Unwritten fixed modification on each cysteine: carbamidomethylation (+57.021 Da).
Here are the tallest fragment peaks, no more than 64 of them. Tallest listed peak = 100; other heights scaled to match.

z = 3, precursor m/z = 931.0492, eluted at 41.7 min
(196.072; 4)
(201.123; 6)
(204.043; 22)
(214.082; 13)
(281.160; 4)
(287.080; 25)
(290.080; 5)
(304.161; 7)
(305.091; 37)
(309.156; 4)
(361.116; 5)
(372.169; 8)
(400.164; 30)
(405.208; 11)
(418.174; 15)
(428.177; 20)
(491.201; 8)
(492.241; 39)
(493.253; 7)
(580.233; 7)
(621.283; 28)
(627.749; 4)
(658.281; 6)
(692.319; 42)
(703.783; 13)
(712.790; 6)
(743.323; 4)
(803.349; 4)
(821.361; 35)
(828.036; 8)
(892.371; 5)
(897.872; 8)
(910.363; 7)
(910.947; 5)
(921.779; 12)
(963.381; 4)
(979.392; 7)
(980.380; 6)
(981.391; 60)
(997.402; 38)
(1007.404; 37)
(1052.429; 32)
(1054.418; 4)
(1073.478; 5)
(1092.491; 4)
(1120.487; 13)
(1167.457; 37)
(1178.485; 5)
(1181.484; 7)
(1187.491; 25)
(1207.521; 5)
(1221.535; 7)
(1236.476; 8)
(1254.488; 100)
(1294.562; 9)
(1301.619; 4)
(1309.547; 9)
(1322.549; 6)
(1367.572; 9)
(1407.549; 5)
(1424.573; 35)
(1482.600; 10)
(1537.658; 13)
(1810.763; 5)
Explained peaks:
y2 +ER: 304.161
y3 +T: 405.208
y4 +S: 492.241
y5 +E: 621.283
y6 +A: 692.319
y7 +E: 821.361
y8 +C: 981.391
y8(2+): 491.201
y9 +A: 1052.429
y10 +D: 1167.457
y11 +S: 1254.488
y11(2+): 627.749
y12 +I: 1367.572
y13 +D: 1482.600
y16(2+) +PSQ: 897.872
y21(2+): 1187.491
y23(2+) +TL: 1294.562
b1 +[+43.0058]-C: 204.043
b2 +T: 305.091
b3 +L: 418.174
b7: 910.363
b8 +S: 997.402
b10 +PS: 1181.484
b11 +Q: 1309.547
b12 +D: 1424.573
b12(2+): 712.790
b13 +I: 1537.658
b16 +SDA: 1810.763
y7-H2O: 803.349
y8-H2O: 963.381
y11-H2O: 1236.476
y21-H2O(2+): 1178.485
b2-H2O: 287.080
b3-H2O: 400.164
b8-H2O: 979.392
b12-NH3: 1407.549
b12-H2O(2+): 703.783
internal IS: 201.123
internal CE: 290.080
internal ACE: 361.116
internal PSQD: 428.177
internal PEHES: 580.233
Possible peptides:
* [+43.0058]-CTLPEHESPSQDISDACEAESTER | 99%
Mods: carbamylation on the N-terminus
Formula: C109H171N33O49S2
Monoisotopic mass: 2790.1345 Da
Mass error: -3.1 ppm
Cleavages seen: 18 of 23
Precursor neutral mass: 2790.126 Da
Order not fixed by the main ion series: P4-E7, P9-S10, E23-R24

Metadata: The sample originates from Homo sapiens. The sample: strain: BT-474; material: cultured breast cancer cells; extract: full proteome, hydrophilic strong anion exchange fractionation; fraction: 22. Protein cleavage by trypsin. Fragmentation used: HCD.